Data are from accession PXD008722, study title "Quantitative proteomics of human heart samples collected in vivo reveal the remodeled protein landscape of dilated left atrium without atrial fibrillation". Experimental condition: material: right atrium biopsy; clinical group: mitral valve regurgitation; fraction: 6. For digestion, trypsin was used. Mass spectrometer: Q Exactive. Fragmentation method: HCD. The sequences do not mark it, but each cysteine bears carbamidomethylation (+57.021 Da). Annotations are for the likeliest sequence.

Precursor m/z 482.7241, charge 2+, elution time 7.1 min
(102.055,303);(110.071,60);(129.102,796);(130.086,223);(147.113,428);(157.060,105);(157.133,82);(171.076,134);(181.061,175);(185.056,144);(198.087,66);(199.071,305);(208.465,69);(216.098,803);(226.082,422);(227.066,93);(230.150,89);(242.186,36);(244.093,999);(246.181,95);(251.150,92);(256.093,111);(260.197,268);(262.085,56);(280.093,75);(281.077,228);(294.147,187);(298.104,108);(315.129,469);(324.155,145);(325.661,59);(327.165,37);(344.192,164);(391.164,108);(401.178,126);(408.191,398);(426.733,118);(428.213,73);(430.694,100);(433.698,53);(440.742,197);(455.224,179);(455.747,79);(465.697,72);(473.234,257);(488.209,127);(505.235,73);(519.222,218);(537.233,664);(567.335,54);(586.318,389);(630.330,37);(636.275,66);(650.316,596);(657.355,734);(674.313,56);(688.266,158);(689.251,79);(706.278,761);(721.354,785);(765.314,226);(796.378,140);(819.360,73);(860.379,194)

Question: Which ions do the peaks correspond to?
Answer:
- y1, 147.11
- y2, 294.15
- y3, 408.19
- y4, 537.23
- y5, 650.32
- y5²⁺, 325.66
- y6, 721.35
- b2, 244.09
- b3, 315.13
- b4, 428.21
- y1-H2O, 129.10
- y1-NH3, 130.09
- y2-CH4SO, 230.15
- y3-CH4SO, 344.19
- y3-NH3, 391.16
- y4-CH4SO, 473.23
- y4-H2O, 519.22
- y5-CH4SO, 586.32
- y6-CH4SO, 657.36
- b2-H2O, 226.08
- b2-NH3, 227.07
- b3-NH3, 298.10
- a2, 216.10
- internal NM[Oxidation], 262.09
- imm E, 102.06

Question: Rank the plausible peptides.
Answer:
* NEAIENM[Oxidation]K, probability 99%

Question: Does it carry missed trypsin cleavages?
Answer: No missed sites.

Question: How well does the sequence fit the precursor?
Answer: By calculation the m/z is 482.7238, which means an error of +0.5 ppm.

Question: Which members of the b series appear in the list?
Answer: b2, b3 and b4.

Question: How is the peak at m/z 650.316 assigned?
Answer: Assignment for m/z 650.316: y5, i.e. the last 5 residues (IENMK), charge 1+.